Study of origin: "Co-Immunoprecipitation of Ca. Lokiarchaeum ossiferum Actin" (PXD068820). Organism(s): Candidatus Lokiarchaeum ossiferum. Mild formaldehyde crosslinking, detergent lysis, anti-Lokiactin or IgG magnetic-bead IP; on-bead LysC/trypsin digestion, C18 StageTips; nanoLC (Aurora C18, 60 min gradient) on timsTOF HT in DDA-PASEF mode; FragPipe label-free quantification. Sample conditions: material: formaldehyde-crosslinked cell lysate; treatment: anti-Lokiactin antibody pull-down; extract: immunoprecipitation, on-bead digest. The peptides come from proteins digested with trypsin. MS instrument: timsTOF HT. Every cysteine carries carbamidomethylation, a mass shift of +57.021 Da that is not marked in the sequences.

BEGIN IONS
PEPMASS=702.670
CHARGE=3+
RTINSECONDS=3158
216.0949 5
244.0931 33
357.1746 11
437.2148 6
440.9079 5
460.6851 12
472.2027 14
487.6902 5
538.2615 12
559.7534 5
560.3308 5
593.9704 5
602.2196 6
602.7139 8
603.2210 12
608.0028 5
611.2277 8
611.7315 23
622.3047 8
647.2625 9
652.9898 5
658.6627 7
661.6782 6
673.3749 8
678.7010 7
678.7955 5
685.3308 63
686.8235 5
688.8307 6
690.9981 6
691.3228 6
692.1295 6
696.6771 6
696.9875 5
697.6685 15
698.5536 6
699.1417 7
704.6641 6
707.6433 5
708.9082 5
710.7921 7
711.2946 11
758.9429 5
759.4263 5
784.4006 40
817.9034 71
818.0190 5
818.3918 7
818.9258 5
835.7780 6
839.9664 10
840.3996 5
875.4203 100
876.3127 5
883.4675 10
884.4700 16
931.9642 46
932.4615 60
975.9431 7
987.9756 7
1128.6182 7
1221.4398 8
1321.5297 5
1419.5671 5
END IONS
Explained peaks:
1128.6182  y10
817.9034  y14^2
875.4203  y15^2
931.9642  y16^2
244.0931  b2
357.1746  b3
472.2027  b4
216.0949  a2
696.6771  p-H2O^3
696.9875  p-NH3^3
932.4615  y16^2 M+1
Possible identities:
#1 DQIDPDMYSSHSLMVLVR (uncertain, 60%)
Observed mass: 2104.988 Da
Probable co-eluting peptide: FHDGSDFNADDVVFTFDR (3+, m/z 701.97): y3 437.2148, y4 538.2615, y5 685.3308, y6 784.4006, y7 883.4675, b11 1221.4398